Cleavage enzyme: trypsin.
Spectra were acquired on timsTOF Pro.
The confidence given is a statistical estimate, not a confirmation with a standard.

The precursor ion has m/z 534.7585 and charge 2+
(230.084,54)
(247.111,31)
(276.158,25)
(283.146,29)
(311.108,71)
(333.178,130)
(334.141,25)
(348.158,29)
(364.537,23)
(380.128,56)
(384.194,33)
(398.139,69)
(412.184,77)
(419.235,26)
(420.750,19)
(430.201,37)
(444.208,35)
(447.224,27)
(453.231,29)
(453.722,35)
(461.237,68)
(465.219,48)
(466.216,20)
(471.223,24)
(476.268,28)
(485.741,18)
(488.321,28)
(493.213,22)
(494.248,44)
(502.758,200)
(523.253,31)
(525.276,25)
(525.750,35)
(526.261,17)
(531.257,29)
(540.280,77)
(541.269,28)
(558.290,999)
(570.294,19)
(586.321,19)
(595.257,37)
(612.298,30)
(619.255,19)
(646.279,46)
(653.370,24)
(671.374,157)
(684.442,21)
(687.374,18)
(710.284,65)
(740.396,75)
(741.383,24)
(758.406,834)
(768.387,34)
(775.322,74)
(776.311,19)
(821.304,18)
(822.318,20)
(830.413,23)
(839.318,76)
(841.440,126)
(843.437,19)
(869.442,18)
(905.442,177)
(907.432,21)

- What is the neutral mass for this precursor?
  Applying (m/z − 1.00728) × 2 yields 1067.502 Da.

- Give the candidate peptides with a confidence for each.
    YM[Oxidation]SLPQGEK, 99%

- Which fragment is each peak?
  [(247.111, "b2-CH4SO"), (276.158, "y2"), (311.108, "b2"), (333.178, "y3"), (334.141, "b3-CH4SO"), (348.158, "internal-M[Oxidation]SL"), (380.128, "b3-H2O"), (398.139, "b3"), (412.184, "internal-PQGE"), (444.208, "y4-NH3"), (447.224, "b4-CH4SO"), (461.237, "y4"), (493.213, "b4-H2O"), (502.758, "precursor-CH4SO^2"), (525.750, "precursor-H2O^2"), (540.280, "y5-H2O"), (541.269, "y5-NH3"), (558.290, "y5"), (653.370, "y6-H2O"), (671.374, "y6"), (740.396, "y7-H2O"), (741.383, "y7-NH3"), (758.406, "y7"), (841.440, "y8-CH4SO"), (905.442, "y8")]

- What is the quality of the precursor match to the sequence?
  Taking 534.7551 as the calculated m/z, the error equals +6.3 ppm.

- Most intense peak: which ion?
  m/z 558.290 corresponds to y5, i.e. the last 5 residues (PQGEK), charge 1+.